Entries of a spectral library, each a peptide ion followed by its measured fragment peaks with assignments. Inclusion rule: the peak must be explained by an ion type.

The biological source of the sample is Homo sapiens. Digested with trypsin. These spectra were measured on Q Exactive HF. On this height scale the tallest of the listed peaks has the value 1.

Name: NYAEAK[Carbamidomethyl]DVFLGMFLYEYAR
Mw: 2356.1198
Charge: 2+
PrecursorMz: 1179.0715
peak_mz: [175.1193,250.1187,272.1253,278.1135,349.1505,409.2191,478.1925,538.2616,701.3282,814.4184,832.3497,849.3680,931.4161,940.4709,948.4459,961.4761,1092.5216,1095.5085,1149.5410,1170.5410,1208.5795,1262.6183,1409.6859,1508.7651,1509.7622,1623.7882,1808.9110,1879.9718,2008.9449]
rel: [0.331,0.325,0.109,0.573,0.406,0.262,0.232,0.183,0.322,0.240,0.154,0.501,0.109,0.121,0.352,0.380,0.155,0.228,1.000,0.152,0.153,0.629,0.969,0.423,0.432,0.925,0.298,0.244,0.127]
label: ["y(1)","a(2)","internal AEA","b(2)","b(3)","y(3)","b(4)","y(4)","y(5)","y(6)","b(7)-NH3","b(7)","b(8)-NH3","y(15)(2+)","b(8)","y(7)","y(8)","b(9)","y(9)","precursor-NH3(2+)","b(10)","y(10)","y(11)","y(12)","y(12) M+1","y(13)","y(14)","y(15)","y(16)"]
ID confidence: probable, 90%